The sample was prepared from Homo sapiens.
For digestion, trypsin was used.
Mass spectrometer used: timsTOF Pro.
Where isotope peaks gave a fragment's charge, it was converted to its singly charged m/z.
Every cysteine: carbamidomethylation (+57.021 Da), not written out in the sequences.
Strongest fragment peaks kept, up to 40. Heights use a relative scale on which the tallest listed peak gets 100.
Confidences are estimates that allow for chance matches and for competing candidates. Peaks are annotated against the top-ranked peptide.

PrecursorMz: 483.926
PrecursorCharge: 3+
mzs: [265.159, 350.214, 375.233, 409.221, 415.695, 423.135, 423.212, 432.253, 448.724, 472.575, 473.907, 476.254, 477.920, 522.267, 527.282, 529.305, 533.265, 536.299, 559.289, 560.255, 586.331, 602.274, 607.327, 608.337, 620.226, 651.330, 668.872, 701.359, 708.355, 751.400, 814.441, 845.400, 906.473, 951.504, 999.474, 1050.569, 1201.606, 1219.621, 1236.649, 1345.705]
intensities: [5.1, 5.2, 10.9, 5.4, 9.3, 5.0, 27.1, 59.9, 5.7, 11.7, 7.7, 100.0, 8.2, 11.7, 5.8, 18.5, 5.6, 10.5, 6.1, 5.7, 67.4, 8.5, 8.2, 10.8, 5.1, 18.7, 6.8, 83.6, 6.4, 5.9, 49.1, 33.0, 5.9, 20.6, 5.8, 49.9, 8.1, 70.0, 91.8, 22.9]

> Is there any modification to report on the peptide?
No, there is none to report.

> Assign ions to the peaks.
y_3 at 375.233; y_4 at 432.253; y_5 at 529.305; y_5^2 at 265.159; y_6 at 586.331; y_7 at 701.359; y_8 at 814.441; y_9 at 951.504; y_9^2 at 476.254; y_10 at 1050.569; y_11 at 1236.649; y_11-17 at 1219.621; prec-18^3 at 477.920; int WVH at 423.212; int WVHL at 536.299

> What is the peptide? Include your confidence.
NVWVHLDGPGVTR
Reliability: secure, 99%
Also possible: none

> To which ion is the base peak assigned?
That's y_9^2 at m/z 476.254, in other words the last 9 residues (HLDGPGVTR), charge 2+.